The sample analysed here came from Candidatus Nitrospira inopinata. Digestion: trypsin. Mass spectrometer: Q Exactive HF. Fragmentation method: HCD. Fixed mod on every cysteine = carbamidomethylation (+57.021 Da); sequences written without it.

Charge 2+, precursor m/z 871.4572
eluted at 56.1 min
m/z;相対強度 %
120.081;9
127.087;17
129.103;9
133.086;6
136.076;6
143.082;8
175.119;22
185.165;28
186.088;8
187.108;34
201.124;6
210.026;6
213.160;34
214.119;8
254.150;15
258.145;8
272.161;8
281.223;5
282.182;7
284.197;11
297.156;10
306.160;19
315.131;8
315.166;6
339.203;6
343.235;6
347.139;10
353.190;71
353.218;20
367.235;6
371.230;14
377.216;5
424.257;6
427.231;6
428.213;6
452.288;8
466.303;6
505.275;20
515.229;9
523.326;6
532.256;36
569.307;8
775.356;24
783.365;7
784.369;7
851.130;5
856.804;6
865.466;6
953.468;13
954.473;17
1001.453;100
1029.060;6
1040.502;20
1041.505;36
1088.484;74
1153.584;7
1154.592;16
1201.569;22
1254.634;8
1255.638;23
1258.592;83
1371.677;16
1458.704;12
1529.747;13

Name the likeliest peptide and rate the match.
VLASLGLSPEGWPEMR, near certain

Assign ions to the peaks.
175.119 y1, 306.160 y2, 532.256 y4, 775.356 y6, 1001.453 y8, 1088.484 y9, 1201.569 y10, 1258.592 y11, 1371.677 y12, 1458.704 y13, 1529.747 y14, 213.160 b2, 284.197 b3, 371.230 b4, 515.229 y4-NH3, 353.218 b4-H2O, 466.303 b5-H2O, 523.326 b6-H2O, 185.165 a2, 343.235 a4, 201.124 internal SL, 254.150 internal LAS-H2O, 258.145 internal SLG, 272.161 internal LAS

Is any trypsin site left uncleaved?
It has none.

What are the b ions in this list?
b2, b3 and b4.

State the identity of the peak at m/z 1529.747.
m/z 1529.747 corresponds to y14, i.e. the last 14 residues (ASLGLSPEGWPEMR), charge 1+.